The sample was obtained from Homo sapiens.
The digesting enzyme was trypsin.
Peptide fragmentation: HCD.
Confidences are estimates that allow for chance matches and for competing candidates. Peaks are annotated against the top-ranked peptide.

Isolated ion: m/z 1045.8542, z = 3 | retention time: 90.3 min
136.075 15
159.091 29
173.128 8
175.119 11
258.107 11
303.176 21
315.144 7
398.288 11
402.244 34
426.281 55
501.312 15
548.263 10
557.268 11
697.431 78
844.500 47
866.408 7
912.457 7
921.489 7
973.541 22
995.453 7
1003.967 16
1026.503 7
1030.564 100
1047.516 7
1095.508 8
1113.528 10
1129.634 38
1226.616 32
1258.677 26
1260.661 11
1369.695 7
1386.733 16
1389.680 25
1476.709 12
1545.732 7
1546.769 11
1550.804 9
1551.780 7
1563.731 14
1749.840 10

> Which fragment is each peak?
y1 175.119 | y2 303.176 | y3 402.244 | y4 501.312 | y6 697.431 | y7 844.500 | y8 973.541 | y9 1030.564 | y10 1129.634 | y11 1258.677 | y12 1386.733 | b4 426.281 | b8 912.457 | b9 1026.503 | b10 1113.528 | b10++ 557.268 | b11 1226.616 | b12 1389.680 | b13 1476.709 | b14 1563.731 | b17++ 1003.967 | y12-NH3 1369.695 | b10-H2O 1095.508 | b10-H2O++ 548.263 | b14-H2O 1545.732 | b15-H2O++ 866.408 | b17-NH3++ 995.453 | a4 398.288 | int(QE) 258.107 | int(WQ) 315.144 | immonium Y 136.075 | immonium W 159.091

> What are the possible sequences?
* RGLVPMEENSIYSSWQEVGEFPVVVQR	99%

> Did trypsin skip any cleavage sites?
Yes; the enzyme missed 1, after R1.

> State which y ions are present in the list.
y1, y2, y3, y4, y6, y7, y8, y9, y10, y11 and y12.

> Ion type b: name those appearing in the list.
b4, b8, b9, b10, b11, b12, b13, b14 and b17.

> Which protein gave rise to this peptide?
Docking protein 3 (DOK3, Q7L591), residues 197 to 223.